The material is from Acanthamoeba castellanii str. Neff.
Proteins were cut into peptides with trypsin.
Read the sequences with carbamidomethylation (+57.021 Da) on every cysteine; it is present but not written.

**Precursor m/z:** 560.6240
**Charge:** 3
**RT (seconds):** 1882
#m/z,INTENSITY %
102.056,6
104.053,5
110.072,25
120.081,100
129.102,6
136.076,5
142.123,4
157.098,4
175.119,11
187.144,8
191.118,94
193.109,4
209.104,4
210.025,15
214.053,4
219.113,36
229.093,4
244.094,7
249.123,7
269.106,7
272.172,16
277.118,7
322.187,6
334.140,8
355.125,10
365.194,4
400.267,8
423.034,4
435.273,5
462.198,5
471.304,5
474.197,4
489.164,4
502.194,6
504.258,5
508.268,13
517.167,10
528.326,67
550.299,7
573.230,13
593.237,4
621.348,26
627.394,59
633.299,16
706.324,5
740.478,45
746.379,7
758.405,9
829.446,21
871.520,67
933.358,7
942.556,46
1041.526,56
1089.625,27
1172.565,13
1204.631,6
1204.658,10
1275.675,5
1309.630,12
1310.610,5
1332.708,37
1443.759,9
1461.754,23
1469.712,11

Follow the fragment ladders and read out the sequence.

The precursor ion at m/z 560.6240 carries charge 3+, so its neutral mass is 1678.850 Da.

Reading the y ions from the C-terminus, with water plus a proton (19.018) as the start:
y1 175.119: +156.101 = R
y2 272.172: +97.053 = P
y3 400.267: +128.095 = K
y4 471.304: +71.037 = A
y5 528.326: +57.022 = G
y6 627.394: +99.068 = V
y7 740.478: +113.084 = L/I
y8 871.520: +131.042 = M
y9 942.556: +71.036 = A
y10 1089.625: +147.069 = F
y11 1204.658: +115.033 = D
y ion 1332.708: +128.050 = a gap that could be Q, or A + G
y ion 1461.754: +129.046 = E
MH+ - last y ion: 218.10 = a gap that could be A + F

Result: [218.10]E[128.050]DFAMLVGAKPR, incomplete where a mass is shown. Each L may be isoleucine.

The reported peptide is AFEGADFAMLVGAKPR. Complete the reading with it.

AF weighs 218.106, for the gap of 218.10.
GA weighs 128.059, for the gap of 128.050.
The whole peptide comes to 1678.850 Da, against 1678.850 measured.

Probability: 99%
Marked peaks:
ion	m/z
y1 +R	175.12
y2 +P	272.17
y3 +K	400.27
y4 +A	471.30
y5 +G	528.33
y6 +V	627.39
y7 +L	740.48
y8 +M	871.52
y9 +A	942.56
y10 +F	1089.63
y11 +D	1204.66
y13 +GA	1332.71
y14 +E	1461.75
b2 +AF	219.11
b6-H2O	573.23
a2	191.12
internal VG-CO	129.10
internal VG	157.10
internal GAD	244.09
internal FE-CO	249.12
internal FE	277.12
internal FEG	334.14
imm(E)	102.06
imm(M)	104.05
imm(F)	120.08